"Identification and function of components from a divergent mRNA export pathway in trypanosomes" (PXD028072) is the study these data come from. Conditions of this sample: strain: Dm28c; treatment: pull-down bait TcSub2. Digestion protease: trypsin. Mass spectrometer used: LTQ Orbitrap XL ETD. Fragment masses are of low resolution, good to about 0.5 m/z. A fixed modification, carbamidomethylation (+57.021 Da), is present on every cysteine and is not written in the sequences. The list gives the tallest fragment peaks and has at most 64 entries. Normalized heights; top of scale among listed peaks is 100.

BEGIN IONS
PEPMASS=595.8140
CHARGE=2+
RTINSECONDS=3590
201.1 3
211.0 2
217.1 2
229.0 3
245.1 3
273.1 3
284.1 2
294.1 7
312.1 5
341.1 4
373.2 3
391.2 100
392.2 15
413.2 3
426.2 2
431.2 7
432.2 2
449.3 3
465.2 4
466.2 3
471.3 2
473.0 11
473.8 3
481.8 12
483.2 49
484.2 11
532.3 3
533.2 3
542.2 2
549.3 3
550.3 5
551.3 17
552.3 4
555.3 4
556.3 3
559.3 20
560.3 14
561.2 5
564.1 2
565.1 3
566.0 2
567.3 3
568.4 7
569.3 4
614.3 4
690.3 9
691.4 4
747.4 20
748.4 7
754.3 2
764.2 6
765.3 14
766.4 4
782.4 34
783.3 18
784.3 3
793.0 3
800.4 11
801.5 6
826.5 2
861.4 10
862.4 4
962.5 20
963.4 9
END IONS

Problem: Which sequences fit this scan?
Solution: EVTNGLWPFK
Certainty: almost certain, 99%

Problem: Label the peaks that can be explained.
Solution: 294.1 [y2]; 391.2 [y3]; 690.3 [y5]; 747.4 [y6]; 861.4 [y7]; 431.2 [y7++]; 962.5 [y8]; 481.8 [y8++]; 229.0 [b2]; 614.3 [b6]; 800.4 [b7]; 373.2 [y3-H2O]; 559.3 [y4-H2O]; 211.0 [b2-H2O]; 312.1 [b3-H2O]; 426.2 [b4-H2O]; 483.2 [b5-H2O]; 782.4 [b7-H2O]; 201.1 [a2]; 392.2 [y3 isotope]; 691.4 [y5 isotope]; 748.4 [y6 isotope]; 801.5 [b7 isotope]; 862.4 [y7 isotope]; 963.4 [y8 isotope]

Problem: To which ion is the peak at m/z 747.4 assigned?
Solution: For m/z 747.4, the assignment is y6: the last 6 residues (GLWPFK), charge 1+.

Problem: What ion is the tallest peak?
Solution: The annotation at m/z 391.2 is y3, which stands for the last 3 residues (PFK), charge 1+.